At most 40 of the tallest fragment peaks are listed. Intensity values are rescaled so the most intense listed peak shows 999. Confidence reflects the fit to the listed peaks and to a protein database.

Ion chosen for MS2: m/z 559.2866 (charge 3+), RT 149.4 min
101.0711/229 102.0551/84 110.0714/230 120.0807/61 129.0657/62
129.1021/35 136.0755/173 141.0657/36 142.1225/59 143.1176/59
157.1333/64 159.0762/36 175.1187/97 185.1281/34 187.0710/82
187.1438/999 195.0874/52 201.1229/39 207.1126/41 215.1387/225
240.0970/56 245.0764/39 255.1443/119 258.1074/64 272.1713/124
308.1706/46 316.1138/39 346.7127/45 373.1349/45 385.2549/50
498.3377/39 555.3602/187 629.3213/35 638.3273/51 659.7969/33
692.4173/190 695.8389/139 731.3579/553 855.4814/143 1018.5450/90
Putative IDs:
  TLADEQYYHGLLPR, probability 99%
Mods: none | Precursor error: +0.8 ppm | Explained intensity: 91% | Bond coverage: 11 of 13 | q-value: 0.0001 | Protein: Tyrosine-protein kinase (Bm5610, A0A1P6C537) | Species: Brugia malayi
Fragment matches:
immonium Q	101.0711
immonium E	102.0551
immonium H	110.0714
immonium Y	136.0755
internal LA-CO	157.1333
internal AD-CO	159.0762
y1	175.1187
internal LA	185.1281
internal AD	187.0710
a2	187.1438
internal HG	195.0874
b2	215.1387
internal EQ-H2O	240.0970
internal DE	245.0764
y2-NH3	255.1443
internal EQ	258.1074
y2	272.1713
internal HGL	308.1706
internal ADE	316.1138
y6++	346.7127
internal DEQ	373.1349
y3	385.2549
y4	498.3377
y5	555.3602
y10-H2O++	629.3213
y10++	638.3273
y6	692.4173
y11++	695.8389
y12++	731.3579
y7	855.4814
y8	1018.5450

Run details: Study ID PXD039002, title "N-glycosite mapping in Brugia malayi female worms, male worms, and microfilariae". Organism: Brugia malayi. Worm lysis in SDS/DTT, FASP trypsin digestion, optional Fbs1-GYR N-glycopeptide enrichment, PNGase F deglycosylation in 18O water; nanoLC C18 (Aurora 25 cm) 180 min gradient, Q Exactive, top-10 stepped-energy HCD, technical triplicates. Recorded for this sample: material: whole worms; time: adult male; treatment: PNGase F deglycosylation in 18O water; extract: total tryptic peptides (no enrichment). The peptides come from proteins digested with trypsin. Spectra were acquired on Q Exactive.